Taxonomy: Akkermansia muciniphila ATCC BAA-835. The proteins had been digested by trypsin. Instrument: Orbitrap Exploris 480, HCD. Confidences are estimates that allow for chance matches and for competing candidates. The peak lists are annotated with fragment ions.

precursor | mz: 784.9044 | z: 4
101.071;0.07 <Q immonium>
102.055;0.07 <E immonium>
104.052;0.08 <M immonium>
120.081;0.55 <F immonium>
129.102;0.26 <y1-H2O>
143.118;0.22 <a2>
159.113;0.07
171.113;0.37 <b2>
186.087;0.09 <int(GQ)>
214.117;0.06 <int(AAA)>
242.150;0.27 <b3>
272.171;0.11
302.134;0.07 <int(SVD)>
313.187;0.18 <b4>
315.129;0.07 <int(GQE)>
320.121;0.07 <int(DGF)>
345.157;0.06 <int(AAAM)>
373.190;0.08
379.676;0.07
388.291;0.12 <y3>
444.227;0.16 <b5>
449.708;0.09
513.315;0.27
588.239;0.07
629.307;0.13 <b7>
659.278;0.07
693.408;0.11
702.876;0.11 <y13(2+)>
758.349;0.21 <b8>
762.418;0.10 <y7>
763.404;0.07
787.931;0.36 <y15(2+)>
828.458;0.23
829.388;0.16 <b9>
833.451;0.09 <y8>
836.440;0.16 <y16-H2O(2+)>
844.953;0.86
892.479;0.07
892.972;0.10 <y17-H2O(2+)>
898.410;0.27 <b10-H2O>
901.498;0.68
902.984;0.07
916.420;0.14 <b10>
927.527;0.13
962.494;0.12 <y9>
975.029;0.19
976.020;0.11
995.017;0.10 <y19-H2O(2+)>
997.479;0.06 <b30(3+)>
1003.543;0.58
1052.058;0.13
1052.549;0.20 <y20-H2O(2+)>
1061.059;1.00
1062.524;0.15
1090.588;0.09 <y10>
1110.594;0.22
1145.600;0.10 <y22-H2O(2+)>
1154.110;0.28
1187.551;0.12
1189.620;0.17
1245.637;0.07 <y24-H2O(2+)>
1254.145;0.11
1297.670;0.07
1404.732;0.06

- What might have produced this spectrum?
  1. VAAAMGQEASVDGFLDGLNSLKEACGVDKLK | 90%

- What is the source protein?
  Alcohol dehydrogenase (CXU09_09075, A0AAP8NKK0), residues 309 to 339.

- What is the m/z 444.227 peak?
  m/z 444.227 is b5: the first 5 residues (VAAAM), charge 1+.

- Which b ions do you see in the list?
  b2, b3, b4, b5, b7, b8, b9, b10 and b30.